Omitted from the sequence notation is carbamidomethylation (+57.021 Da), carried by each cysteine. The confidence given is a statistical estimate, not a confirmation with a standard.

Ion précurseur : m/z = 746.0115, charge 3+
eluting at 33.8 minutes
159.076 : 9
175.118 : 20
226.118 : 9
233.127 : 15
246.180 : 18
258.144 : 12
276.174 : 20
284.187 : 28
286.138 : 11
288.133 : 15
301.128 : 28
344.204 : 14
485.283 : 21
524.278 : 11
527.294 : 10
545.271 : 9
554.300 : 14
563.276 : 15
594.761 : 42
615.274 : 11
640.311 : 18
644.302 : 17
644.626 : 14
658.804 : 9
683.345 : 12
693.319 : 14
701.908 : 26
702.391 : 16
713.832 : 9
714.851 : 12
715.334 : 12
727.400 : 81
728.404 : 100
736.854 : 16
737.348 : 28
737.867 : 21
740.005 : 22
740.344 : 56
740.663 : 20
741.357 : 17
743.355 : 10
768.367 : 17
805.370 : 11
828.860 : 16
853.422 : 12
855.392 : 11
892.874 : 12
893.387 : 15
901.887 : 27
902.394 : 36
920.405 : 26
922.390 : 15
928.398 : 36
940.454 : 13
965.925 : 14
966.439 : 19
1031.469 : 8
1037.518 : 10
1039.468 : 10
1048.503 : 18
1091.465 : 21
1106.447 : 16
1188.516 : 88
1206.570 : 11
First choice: GTFKEQNDKPYCQSCFVK (0.99)
Modified residues: only the fixed ones
Chemical formula: C97H146N26O31S2
Calculated monoisotopic mass: 2235.0089 Da
Precursor error: +1.7 ppm
Intensity explained: 46%
Measured neutral mass: 2235.013 Da
Fragment assignments:
159.076 : 9 (b2)
175.118 : 20 (none)
226.118 : 9 (none)
233.127 : 15 (none)
246.180 : 18 (y2)
258.144 : 12 (int(KE))
276.174 : 20 (none)
284.187 : 28 (none)
286.138 : 11 (none)
288.133 : 15 (b3-H2O)
301.128 : 28 (none)
344.204 : 14 (none)
485.283 : 21 (none)
524.278 : 11 (none)
527.294 : 10 (none)
545.271 : 9 (b5-H2O)
554.300 : 14 (none)
563.276 : 15 (b5)
594.761 : 42 (y9++)
615.274 : 11 (none)
640.311 : 18 (y5)
644.302 : 17 (none)
644.626 : 14 (none)
658.804 : 9 (y10++)
683.345 : 12 (none)
693.319 : 14 (y16+++)
701.908 : 26 (none)
702.391 : 16 (none)
713.832 : 9 (none)
714.851 : 12 (none)
715.334 : 12 (none)
727.400 : 81 (none)
728.404 : 100 (none)
736.854 : 16 (none)
737.348 : 28 (none)
737.867 : 21 (none)
740.005 : 22 (parent-H2O+++)
740.344 : 56 (parent-NH3+++)
740.663 : 20 (none)
741.357 : 17 (none)
743.355 : 10 (none)
768.367 : 17 (y6)
805.370 : 11 (b7)
828.860 : 16 (y13-NH3++)
853.422 : 12 (none)
855.392 : 11 (none)
892.874 : 12 (y14-H2O++)
893.387 : 15 (y14-NH3++)
901.887 : 27 (y14++)
902.394 : 36 (b8-H2O)
920.405 : 26 (b8)
922.390 : 15 (b15++)
928.398 : 36 (y7)
940.454 : 13 (none)
965.925 : 14 (y15++)
966.439 : 19 (none)
1031.469 : 8 (b9-NH3)
1037.518 : 10 (none)
1039.468 : 10 (y16++)
1048.503 : 18 (b9)
1091.465 : 21 (y8)
1106.447 : 16 (none)
1188.516 : 88 (y9)
1206.570 : 11 (none)

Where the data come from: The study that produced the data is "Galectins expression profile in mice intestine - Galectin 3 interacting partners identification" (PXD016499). Derived from Mus musculus. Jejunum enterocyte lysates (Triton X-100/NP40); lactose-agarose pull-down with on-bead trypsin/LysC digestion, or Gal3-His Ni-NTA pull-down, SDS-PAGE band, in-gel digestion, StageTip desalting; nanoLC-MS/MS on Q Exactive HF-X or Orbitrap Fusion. Recorded for this sample: strain: C57BL/6; material: jejunum enterocytes. Proteins were proteolysed with trypsin. Fragmentation: HCD.